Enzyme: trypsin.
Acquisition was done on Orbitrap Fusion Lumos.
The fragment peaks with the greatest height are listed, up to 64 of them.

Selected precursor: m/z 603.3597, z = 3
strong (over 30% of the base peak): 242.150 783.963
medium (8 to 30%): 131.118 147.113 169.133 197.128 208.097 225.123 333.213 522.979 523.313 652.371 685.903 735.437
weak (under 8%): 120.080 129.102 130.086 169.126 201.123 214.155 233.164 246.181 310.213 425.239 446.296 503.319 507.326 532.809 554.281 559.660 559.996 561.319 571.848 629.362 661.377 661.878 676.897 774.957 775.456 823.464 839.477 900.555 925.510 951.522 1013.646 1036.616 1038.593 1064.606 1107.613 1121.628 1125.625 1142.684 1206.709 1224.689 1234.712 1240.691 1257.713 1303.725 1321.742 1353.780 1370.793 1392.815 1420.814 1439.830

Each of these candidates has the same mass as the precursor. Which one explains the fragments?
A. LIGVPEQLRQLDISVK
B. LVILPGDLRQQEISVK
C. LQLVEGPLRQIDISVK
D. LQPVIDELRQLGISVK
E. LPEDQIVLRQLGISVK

D, LQPVIDELRQLGISVK.

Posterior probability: 0.99
Peak annotations: [(147.113, "y1"), (246.181, "y2"), (333.213, "y3"), (446.296, "y4"), (503.319, "y5"), (900.555, "y8"), (1013.646, "y9"), (507.326, "y9 2+"), (1142.684, "y10"), (571.848, "y10 2+"), (1257.713, "y11"), (629.362, "y11 2+"), (1370.793, "y12"), (685.903, "y12 2+"), (735.437, "y13 2+"), (783.963, "y14 2+"), (522.979, "y14 3+"), (242.150, "b2"), (1064.606, "b9"), (532.809, "b9 2+"), (129.102, "y1-H2O"), (130.086, "y1-NH3"), (1240.691, "y11-NH3"), (1353.780, "y12-NH3"), (676.897, "y12-H2O 2+"), (774.957, "y14-H2O 2+"), (775.456, "y14-NH3 2+"), (839.477, "y15-NH3 2+"), (225.123, "b2-NH3"), (214.155, "a2"), (1036.616, "a9"), (169.133, "int. PV-CO"), (197.128, "int. PV"), (201.123, "int. IS"), (310.213, "int. PVI"), (425.239, "int. PVID"), (554.281, "int. PVIDE"), (523.313, "y14 3+ 13C")]